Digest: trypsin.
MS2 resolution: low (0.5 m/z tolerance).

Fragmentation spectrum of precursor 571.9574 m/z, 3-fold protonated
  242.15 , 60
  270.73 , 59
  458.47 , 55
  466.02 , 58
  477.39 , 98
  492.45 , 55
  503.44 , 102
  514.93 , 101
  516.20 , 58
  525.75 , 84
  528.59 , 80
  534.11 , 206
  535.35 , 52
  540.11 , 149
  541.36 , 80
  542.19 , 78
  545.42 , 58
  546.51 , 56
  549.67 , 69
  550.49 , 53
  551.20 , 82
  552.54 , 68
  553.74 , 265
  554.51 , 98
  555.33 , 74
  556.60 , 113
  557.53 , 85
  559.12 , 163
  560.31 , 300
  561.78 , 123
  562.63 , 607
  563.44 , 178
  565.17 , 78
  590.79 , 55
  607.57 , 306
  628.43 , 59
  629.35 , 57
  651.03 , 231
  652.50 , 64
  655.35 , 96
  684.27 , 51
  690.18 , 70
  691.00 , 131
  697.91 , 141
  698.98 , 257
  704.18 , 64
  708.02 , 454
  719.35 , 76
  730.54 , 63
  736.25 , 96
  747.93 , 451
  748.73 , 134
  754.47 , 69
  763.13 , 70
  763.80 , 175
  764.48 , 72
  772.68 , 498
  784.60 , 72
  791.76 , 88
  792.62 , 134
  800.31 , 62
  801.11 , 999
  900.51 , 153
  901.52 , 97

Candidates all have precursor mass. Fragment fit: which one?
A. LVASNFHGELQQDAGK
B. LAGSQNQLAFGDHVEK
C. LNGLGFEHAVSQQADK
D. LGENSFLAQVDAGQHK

Which one? D, LGENSFLAQVDAGQHK. A count of matched b and y ions gives 3 for A, 6 for B, 6 for C and 12 for D.

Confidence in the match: confident
Ions assigned:
- y5, 540.11
- y6, 655.35
- y7, 754.47
- y9++, 477.39
- y10++, 534.11
- y11++, 607.57
- y12++, 651.03
- y13++, 708.02
- y14++, 772.68
- y15++, 801.11
- b15++, 784.60
- y13-H2O++, 698.98